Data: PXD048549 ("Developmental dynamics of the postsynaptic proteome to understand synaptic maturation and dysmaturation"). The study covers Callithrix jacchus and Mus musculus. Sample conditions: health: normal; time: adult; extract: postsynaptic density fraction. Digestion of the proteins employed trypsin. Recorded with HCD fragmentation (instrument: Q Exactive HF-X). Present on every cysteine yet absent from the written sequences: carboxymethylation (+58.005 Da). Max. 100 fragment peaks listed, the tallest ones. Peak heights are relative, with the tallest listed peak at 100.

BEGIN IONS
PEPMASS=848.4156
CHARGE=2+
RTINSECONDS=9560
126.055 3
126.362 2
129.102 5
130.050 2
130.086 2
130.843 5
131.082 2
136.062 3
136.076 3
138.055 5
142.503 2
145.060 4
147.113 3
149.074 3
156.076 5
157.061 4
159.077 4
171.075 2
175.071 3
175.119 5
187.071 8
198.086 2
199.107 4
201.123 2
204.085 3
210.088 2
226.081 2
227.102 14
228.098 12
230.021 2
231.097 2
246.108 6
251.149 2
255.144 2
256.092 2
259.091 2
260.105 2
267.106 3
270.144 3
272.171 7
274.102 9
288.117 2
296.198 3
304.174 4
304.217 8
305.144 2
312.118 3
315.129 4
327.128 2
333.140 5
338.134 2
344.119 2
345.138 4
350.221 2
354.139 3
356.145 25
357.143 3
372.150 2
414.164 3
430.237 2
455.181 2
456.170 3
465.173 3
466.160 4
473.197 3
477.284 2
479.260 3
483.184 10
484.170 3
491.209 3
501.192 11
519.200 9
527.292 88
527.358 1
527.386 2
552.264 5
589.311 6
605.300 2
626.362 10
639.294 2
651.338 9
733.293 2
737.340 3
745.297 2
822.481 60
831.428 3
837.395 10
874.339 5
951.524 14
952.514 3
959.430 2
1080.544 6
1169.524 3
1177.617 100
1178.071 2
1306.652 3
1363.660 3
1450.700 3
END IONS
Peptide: SSASGEPEEPVVPSAPR (0.99)
Calculated monoisotopic mass: 1694.8111 Da
Precursor mass error: +3.2 ppm
Explained intensity: 72%
Bonds covered: 12 of 16
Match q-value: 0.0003
Organism: Callithrix jacchus
Observed mass: 1694.817 Da
Specificity: one end was not made by the enzyme
Order taken from the database: P7-E8, P10-V11, S14-A15
Fragment annotation:
| m/z | ion |
|---|---|
| 131.082 | int SA-28 |
| 145.060 | int SG |
| 157.061 | b(2)-18 |
| 159.077 | int SA |
| 175.071 | b(2) |
| 175.119 | y(1) |
| 187.071 | int GE |
| 199.107 | int EP-28 |
| 227.102 | int EP |
| 228.098 | b(3)-18 |
| 231.097 | int EE-28 |
| 246.108 | b(3) |
| 255.144 | y(2)-17 |
| 256.092 | int SGE-18 |
| 259.091 | int EE |
| 272.171 | y(2) |
| 274.102 | int SGE |
| 296.198 | int PVV |
| 305.144 | a(4) |
| 315.129 | b(4)-18 |
| 333.140 | b(4) |
| 338.134 | int EPE-18 |
| 345.138 | int ASGE |
| 356.145 | int EPE |
| 372.150 | b(5)-18 |
| 430.237 | y(4) |
| 491.209 | a(6) |
| 501.192 | b(6)-18 |
| 519.200 | b(6) |
| 527.292 | y(5) |
| 552.264 | int PEEPV |
| 589.311 | y(11)(2+) |
| 626.362 | y(6) |
| 745.297 | b(8) |
| 822.481 | y(8) |
| 874.339 | b(9) |
| 951.524 | y(9) |
| 1169.524 | b(12) |
| 1177.617 | y(11) |
| 1306.652 | y(12) |
| 1450.700 | y(14) |